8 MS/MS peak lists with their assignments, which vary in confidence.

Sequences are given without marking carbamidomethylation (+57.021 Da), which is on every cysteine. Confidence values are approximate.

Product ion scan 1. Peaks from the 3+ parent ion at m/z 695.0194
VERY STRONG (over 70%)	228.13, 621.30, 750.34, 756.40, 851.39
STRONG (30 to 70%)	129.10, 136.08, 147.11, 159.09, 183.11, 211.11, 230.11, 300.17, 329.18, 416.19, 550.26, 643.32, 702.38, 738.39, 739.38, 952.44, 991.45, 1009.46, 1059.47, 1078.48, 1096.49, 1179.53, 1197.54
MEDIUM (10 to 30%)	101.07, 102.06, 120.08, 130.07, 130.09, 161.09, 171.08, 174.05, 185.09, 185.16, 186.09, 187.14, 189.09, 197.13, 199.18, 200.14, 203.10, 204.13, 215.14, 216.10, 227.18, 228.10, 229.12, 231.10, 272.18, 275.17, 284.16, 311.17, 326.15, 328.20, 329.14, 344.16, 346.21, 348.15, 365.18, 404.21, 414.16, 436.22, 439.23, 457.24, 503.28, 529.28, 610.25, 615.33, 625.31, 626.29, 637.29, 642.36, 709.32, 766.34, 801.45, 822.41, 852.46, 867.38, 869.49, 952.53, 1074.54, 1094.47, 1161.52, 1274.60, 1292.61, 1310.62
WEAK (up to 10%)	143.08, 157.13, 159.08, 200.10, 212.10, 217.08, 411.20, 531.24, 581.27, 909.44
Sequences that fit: {"YLM[Oxidation]GEVLSVGSEVAQVEAGK as its M+1 isotope": 0.90}
Chemical formula: C90H148N22O32S
Labelled peaks: 101.07: immonium Q, 102.06: immonium E, 129.10: y1-H2O, 130.09: y1-NH3, 136.08: immonium Y, 147.11: y1, 204.13: y2, 275.17: y3, 404.21: y4, 503.28: y5, 610.25: b5, 702.38: y7, 709.32: b6, 801.45: y8, 822.41: b7, 909.44: b8, 1074.54: y11

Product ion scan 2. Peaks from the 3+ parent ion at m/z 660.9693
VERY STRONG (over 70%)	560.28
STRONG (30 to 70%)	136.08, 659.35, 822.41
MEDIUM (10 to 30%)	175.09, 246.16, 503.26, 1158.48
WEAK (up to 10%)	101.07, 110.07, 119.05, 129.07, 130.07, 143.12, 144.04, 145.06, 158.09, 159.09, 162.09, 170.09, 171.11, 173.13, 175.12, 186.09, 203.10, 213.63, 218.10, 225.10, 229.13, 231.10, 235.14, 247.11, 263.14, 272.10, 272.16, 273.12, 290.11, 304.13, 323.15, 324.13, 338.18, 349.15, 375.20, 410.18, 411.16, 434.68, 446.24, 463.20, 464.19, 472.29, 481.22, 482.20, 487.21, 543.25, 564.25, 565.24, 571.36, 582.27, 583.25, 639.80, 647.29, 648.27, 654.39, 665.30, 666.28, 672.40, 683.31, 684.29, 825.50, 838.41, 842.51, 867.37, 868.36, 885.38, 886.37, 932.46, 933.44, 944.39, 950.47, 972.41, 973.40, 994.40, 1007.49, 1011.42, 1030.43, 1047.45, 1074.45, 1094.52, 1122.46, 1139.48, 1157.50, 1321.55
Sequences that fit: {"QGGSQATQESTTTNRGSDR": 0.35, "anything else": 0.65}
Labelled peaks: 101.07: a1, 158.09: a2, 175.12: y1, 186.09: b2, 225.10: b3-H2O, 273.12: y2-NH3, 1007.49: y9, 1094.52: y10, 1158.48: b12-H2O

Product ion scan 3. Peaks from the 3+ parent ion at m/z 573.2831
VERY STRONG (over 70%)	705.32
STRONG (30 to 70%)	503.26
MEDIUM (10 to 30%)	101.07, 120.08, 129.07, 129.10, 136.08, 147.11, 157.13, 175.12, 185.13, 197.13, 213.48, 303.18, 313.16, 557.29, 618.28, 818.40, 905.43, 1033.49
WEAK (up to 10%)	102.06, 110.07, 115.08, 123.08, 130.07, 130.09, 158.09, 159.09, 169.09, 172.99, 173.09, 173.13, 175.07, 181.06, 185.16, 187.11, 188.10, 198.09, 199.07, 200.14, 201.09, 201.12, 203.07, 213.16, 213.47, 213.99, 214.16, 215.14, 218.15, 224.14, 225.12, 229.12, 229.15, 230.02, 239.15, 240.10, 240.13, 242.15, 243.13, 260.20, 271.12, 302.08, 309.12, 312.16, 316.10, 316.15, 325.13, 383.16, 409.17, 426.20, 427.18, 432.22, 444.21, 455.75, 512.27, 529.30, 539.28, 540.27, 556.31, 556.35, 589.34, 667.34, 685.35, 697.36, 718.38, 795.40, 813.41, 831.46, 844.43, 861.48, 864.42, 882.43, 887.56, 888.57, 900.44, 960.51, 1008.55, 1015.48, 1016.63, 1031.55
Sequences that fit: {"QISN[Deamidated]LQQSISDAEQR": 0.55, "Q[Deamidated]ISNLQQSISDAEQR": 0.40}
Labelled peaks for the first candidate: 101.07: a1, 102.06: immonium E, 158.09: y1-NH3, 173.09: AE-CO internal, 173.13: IS-CO internal, 175.07: SN[Deamidated]-CO internal, 175.12: y1, 201.09: AE internal, 201.12: IS internal, 203.07: SN[Deamidated] internal, 214.16: a2, 224.14: b2-H2O, 225.12: b2-NH3, 229.12: N[Deamidated]L internal, 242.15: b2, 303.18: y2, 312.16: b3-NH3, 316.15: ISN[Deamidated] internal, 426.20: b4-H2O, 427.18: b4-NH3, 432.22: y3, 444.21: b4, 503.26: y4, 529.30: a5, 539.28: b5-H2O, 540.27: b5-NH3, 557.29: b5, 618.28: y5, 667.34: b6-H2O, 685.35: b6, 705.32: y6, 795.40: y14²⁺, 813.41: b7, 818.40: y7, 882.43: b8-H2O, 900.44: b8, 905.43: y8, 1015.48: y9-H2O, 1033.49: y9

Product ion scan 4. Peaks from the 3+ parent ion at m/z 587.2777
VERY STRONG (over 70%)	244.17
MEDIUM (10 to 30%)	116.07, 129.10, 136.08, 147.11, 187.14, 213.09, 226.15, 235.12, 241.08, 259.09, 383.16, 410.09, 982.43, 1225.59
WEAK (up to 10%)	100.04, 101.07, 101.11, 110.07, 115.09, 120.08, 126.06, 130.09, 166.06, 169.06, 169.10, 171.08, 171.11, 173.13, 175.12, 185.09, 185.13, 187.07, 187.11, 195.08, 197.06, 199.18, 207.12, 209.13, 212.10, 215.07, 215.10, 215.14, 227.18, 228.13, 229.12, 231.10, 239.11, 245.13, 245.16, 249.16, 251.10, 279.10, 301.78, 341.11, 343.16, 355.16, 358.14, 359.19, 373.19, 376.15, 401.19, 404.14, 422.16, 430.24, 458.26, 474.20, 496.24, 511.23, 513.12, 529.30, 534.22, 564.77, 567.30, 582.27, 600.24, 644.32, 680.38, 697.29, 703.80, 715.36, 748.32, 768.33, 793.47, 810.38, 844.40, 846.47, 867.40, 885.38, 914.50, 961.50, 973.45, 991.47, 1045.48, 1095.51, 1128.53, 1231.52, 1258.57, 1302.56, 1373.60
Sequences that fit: {"[Acetyl]-TDYLPHFEADAVDPK": 0.90}
Chemical formula: C80H114N18O27
Labelled peaks: 101.11: immonium K, 110.07: immonium H, 116.07: a1, 120.08: immonium F, 129.10: y1-H2O, 130.09: y1-NH3, 136.08: immonium Y, 147.11: y1, 171.11: AV internal, 185.09: DP-CO internal, 187.07: AD internal, 187.11: VD-CO internal, 207.12: PH-CO internal, 213.09: DP internal, 215.10: VD internal, 226.15: y2-H2O, 231.10: a2, 235.12: PH internal, 241.08: b2-H2O, 244.17: y2, 251.10: DY-CO internal, 259.09: b2, 279.10: DY internal, 359.19: y3, 404.14: b3-H2O, 422.16: b3, 458.26: y4, 496.24: y9²⁺, 511.23: PHFE internal, 529.30: y5, 564.77: y10²⁺, 582.27: PHFEA internal, 644.32: y6, 697.29: PHFEAD internal, 715.36: y7, 844.40: y8, 991.47: y9, 1128.53: y10, 1225.59: y11, 1231.52: b10, 1302.56: b11

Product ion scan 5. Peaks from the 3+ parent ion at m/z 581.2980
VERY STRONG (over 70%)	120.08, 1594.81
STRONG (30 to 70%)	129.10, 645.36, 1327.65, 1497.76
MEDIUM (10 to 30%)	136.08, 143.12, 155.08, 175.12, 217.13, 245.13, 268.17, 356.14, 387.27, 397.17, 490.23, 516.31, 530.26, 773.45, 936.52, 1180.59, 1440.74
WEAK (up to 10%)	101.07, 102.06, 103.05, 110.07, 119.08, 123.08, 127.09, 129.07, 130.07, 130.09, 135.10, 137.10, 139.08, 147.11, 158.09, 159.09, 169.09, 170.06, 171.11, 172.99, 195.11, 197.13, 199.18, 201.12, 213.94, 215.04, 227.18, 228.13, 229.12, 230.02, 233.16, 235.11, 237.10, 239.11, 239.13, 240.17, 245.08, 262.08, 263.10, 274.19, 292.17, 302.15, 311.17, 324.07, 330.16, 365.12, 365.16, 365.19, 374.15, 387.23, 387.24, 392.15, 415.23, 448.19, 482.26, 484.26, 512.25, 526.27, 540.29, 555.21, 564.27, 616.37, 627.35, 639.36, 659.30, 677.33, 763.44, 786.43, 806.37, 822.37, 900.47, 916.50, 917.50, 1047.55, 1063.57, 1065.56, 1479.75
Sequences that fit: {"FPGLFDEYKEELVR": 0.75, "anything else": 0.25}
Labelled peaks: 102.06: immonium E, 120.08: immonium F, 127.09: PG-CO internal, 136.08: immonium Y, 143.12: GL-CO internal, 155.08: PG internal, 158.09: y1-NH3, 171.11: GL internal, 175.12: y1, 217.13: a2, 235.11: FD-CO internal, 245.08: DE internal, 245.13: b2, 263.10: FD internal, 268.17: PGL internal, 274.19: y2, 292.17: YK internal, 302.15: b3, 387.23: y6²⁺, 387.24: a4, 387.27: y3, 392.15: FDE internal, 415.23: b4, 516.31: y4, 530.26: PGLFD internal, 555.21: FDEY internal, 627.35: y5-H2O, 645.36: y5, 659.30: PGLFDE internal, 677.33: b6, 773.45: y6, 806.37: b7, 936.52: y7, 1047.55: y8-H2O, 1065.56: y8, 1180.59: y9, 1327.65: y10, 1440.74: y11, 1479.75: y12-H2O, 1497.76: y12, 1594.81: y13

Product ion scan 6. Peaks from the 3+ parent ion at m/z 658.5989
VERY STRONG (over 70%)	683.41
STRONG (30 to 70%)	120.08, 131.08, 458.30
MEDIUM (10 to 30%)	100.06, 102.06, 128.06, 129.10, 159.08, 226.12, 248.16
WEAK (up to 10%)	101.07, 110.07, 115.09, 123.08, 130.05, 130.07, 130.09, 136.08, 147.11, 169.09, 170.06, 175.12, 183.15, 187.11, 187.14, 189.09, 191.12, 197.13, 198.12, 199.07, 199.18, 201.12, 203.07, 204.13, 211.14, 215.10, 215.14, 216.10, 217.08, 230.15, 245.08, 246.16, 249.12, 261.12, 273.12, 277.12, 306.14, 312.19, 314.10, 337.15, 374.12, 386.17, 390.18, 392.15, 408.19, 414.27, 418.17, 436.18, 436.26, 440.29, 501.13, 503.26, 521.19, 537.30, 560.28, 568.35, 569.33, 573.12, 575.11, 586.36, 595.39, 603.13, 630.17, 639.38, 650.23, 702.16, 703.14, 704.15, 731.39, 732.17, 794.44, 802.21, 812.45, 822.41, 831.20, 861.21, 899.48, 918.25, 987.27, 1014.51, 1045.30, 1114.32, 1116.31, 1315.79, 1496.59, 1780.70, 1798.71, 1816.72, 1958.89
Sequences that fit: {"SAFEDEEVDSEPQPITK and an iron(III) ion in place of three protons (+52.911 Da), position not fixed by the fragments": 0.90}
Labelled peaks: 101.07: immonium Q, 102.06: immonium E, 120.08: immonium F, 129.10: y1-H2O, 130.09: y1-NH3, 131.08: a2, 147.11: y1, 159.08: b2, 183.15: PI-CO internal, 187.11: VD-CO internal, 187.14: IT-CO internal, 189.09: SE-CO internal, 197.13: IT-H2O internal, 198.12: PQ-CO internal, 199.07: SE-H2O internal, 203.07: DS internal, 211.14: PI internal, 215.10: VD internal, 215.14: IT internal, 217.08: SE internal, 226.12: PQ internal, 230.15: y2-H2O, 245.08: DE internal, 248.16: y2, 306.14: b3, 312.19: PIT internal, 374.12: DEE internal, 436.26: PQPI internal, 440.29: y4-H2O, 458.30: y4, 537.30: PQPIT internal, 568.35: y5-H2O, 569.33: y5-NH3, 586.36: y5, 603.13: b5, 683.41: y6, 732.17: b6, 794.44: y7-H2O, 812.45: y7, 861.21: b7, 899.48: y8, 1014.51: y9

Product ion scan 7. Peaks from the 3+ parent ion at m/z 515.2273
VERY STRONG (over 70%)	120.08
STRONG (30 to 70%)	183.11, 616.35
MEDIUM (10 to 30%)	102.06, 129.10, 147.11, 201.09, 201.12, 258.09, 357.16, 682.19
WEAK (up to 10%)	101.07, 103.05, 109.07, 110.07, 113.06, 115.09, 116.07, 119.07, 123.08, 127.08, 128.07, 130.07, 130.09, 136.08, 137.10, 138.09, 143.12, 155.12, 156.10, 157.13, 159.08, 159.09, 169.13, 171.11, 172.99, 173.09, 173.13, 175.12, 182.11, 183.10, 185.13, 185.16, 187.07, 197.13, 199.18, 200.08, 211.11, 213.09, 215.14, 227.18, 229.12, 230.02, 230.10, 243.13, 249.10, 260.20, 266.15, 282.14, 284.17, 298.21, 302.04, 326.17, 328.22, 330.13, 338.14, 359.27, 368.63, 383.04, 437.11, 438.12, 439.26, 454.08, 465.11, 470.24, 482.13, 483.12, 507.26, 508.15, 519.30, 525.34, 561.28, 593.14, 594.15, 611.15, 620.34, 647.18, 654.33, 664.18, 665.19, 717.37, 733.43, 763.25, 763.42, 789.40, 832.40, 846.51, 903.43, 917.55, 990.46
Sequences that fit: {"EVAEEAVFPCVLK with an iron(III) ion in place of three protons (+52.911 Da) (unlocalised)": 0.90}
Labelled peaks: 102.06: a1, 120.08: immonium F, 129.10: y1-H2O, 130.09: y1-NH3, 143.12: VA-CO internal, 147.11: y1, 171.11: VA internal, 173.09: EA-CO internal, 201.09: EA internal, 201.12: a2, 211.11: b2-H2O, 229.12: b2, 230.10: PC-CO internal, 258.09: PC internal, 260.20: y2, 282.14: b3-H2O, 357.16: PCV internal, 359.27: y3, 383.04: AE[Cation:Fe]E internal, 454.08: AE[Cation:Fe]EA internal, 470.24: PCVL internal, 519.30: y4, 593.14: b5-H2O, 611.15: b5, 616.35: y5, 664.18: b6-H2O, 682.19: b6, 763.25: b7-H2O, 763.42: y6

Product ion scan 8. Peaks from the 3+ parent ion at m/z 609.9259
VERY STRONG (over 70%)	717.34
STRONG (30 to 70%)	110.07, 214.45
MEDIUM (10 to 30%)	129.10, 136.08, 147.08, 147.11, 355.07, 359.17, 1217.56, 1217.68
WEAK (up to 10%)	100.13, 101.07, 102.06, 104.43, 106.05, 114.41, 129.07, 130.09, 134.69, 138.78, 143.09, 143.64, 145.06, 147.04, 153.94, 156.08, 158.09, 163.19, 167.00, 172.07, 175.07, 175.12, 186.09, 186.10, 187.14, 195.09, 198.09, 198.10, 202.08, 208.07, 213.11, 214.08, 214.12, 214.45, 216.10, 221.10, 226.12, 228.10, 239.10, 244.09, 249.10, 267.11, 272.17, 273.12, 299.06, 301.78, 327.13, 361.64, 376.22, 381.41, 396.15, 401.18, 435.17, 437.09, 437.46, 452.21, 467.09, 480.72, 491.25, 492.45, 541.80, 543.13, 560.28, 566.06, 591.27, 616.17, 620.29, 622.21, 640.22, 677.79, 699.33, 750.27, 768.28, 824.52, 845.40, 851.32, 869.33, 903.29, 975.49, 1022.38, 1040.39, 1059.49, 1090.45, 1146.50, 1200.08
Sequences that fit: {"EHEEDQTNGAPEDGTAK": 0.99}
Chemical formula: C72H110N22O34
Labelled peaks: 101.07: immonium Q, 102.06: a1, 110.07: immonium H, 129.07: GA internal, 129.10: y1-H2O, 130.09: y1-NH3, 147.11: y1, 172.07: NG internal, 198.09: TN-H2O internal, 216.10: TN internal, 226.12: GAP internal, 244.09: DQ internal, 249.10: b2-H2O, 267.11: b2, 273.12: TNG internal, 359.17: y7²⁺, 376.22: y4, 396.15: b3, 401.18: QTNG internal, 435.17: b7²⁺, 491.25: y5, 620.29: y6, 622.21: b5-H2O, 640.22: b5, 699.33: y7-H2O, 717.34: y7, 750.27: b6-H2O, 768.28: b6, 845.40: y9, 851.32: b7-H2O, 869.33: b7, 1022.38: b9-H2O, 1040.39: b9

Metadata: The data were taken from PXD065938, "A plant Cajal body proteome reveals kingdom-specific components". The specimen is from Nicotiana benthamiana. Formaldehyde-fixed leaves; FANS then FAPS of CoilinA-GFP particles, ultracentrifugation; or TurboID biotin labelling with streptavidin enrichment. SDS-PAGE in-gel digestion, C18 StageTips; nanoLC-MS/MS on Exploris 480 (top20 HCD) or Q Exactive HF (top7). Protease for the digest: trypsin. The software merged each recognised isotope cluster into one peak at charge 1.